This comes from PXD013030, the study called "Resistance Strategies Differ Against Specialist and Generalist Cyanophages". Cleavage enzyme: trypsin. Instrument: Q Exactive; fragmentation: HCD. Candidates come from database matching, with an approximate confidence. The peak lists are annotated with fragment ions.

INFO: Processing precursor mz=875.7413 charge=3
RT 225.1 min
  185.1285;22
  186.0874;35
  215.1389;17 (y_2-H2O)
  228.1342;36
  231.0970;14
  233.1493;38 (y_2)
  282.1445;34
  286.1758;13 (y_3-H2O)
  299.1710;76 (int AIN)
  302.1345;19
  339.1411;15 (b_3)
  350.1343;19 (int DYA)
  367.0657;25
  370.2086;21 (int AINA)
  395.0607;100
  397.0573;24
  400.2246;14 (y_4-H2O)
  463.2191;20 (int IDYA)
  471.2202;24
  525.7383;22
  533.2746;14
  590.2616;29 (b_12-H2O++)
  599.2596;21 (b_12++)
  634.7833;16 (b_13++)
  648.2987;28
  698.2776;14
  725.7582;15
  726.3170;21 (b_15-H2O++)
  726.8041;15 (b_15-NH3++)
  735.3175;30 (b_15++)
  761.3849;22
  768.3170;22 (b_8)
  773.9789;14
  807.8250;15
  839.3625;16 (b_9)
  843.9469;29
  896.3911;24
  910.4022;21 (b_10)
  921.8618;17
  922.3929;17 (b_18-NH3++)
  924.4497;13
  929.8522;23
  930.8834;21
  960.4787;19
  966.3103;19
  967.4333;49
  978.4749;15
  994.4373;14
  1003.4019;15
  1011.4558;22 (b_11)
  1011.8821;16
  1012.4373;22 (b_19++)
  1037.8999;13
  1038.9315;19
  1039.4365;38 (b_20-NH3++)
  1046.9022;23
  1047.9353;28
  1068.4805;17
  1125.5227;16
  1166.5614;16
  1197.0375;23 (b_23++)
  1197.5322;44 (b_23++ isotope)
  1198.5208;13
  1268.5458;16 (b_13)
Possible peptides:
- SNHGLSGDAATE[+57.0215]ANSYIDYAINALT, 35%
Precursor neutral mass: 2624.202 Da